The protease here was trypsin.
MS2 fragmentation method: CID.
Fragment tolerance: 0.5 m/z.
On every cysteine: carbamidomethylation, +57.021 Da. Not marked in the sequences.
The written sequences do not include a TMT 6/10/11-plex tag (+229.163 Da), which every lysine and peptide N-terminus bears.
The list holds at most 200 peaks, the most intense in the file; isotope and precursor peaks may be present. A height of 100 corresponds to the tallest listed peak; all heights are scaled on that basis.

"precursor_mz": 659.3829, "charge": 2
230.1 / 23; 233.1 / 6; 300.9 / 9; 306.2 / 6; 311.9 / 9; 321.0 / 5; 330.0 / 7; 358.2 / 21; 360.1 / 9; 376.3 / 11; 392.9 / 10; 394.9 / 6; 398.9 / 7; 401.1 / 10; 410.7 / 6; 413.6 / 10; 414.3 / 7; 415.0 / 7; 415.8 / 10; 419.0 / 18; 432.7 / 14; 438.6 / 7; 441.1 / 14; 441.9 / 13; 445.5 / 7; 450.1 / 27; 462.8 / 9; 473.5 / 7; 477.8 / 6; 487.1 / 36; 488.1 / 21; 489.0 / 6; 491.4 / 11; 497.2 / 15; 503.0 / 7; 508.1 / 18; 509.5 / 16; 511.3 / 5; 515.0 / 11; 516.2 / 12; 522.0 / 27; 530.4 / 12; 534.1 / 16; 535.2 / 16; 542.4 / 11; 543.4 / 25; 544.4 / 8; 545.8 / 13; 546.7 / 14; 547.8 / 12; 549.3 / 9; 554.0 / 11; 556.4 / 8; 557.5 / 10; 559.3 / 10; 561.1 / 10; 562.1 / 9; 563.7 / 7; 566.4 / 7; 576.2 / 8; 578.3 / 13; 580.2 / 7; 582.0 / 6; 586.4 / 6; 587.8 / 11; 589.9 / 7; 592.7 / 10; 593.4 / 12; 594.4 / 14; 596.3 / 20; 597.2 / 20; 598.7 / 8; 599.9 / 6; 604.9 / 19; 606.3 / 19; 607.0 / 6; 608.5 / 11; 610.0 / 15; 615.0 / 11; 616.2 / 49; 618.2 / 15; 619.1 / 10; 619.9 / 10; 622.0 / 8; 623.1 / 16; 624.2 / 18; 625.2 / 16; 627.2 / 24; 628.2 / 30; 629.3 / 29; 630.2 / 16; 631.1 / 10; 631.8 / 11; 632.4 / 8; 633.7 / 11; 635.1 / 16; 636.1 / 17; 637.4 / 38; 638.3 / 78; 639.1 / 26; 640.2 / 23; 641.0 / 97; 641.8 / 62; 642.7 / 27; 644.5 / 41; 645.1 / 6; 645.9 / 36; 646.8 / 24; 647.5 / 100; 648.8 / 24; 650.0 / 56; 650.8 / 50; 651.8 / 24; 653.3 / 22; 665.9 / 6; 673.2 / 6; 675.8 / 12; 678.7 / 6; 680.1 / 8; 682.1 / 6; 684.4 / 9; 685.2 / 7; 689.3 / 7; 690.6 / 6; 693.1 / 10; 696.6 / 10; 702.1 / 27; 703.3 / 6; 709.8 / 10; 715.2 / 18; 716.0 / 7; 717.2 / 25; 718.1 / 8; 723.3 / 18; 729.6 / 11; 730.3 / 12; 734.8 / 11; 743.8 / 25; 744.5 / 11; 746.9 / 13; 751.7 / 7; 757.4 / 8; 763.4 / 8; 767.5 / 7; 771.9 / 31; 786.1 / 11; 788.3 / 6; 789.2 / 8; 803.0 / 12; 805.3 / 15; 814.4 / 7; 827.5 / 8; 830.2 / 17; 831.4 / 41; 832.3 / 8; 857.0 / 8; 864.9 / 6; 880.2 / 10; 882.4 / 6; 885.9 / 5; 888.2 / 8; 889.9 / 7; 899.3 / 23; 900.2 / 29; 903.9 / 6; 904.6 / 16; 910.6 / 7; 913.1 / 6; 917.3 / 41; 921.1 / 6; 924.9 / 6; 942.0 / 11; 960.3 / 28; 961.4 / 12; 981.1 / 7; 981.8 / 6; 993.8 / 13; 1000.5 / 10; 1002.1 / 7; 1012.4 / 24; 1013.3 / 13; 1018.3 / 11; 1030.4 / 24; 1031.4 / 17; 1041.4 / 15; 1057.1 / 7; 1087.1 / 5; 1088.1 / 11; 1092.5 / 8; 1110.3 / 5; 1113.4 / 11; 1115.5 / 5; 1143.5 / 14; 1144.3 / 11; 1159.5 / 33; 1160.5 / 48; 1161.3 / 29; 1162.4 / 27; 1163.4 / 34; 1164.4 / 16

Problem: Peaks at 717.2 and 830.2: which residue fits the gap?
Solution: The observed gap, 113.0, agrees with the residue mass of leucine or isoleucine (L/I), 113.1.

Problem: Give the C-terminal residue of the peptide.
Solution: Arginine (R).

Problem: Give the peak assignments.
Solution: 358.2 -> b1 | 401.1 -> y3 | 487.1 -> b2 | 616.2 -> b3 | 650.0 -> p-H2O++ | 717.2 -> b4 | 718.1 -> b4 M+1 | 814.4 -> y7-NH3 | 830.2 -> b5 | 831.4 -> y7 | 832.3 -> y7 M+1 | 917.3 -> b6 | 960.3 -> y8 | 961.4 -> y8 M+1 | 1012.4 -> b7-H2O | 1013.3 -> b7-H2O M+1 | 1030.4 -> b7 | 1031.4 -> b7 M+1 | 1143.5 -> b8

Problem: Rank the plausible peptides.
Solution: QEETISIIR
Confidence in the match: 99%

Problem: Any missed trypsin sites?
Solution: Count: 0.

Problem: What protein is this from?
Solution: Transmembrane protein 94 (TMEM94, Q12767), residues 1069 to 1077.

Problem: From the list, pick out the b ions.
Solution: b1, b2, b3, b4, b5, b6, b7 and b8.

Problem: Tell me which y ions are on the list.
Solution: y3, y7 and y8.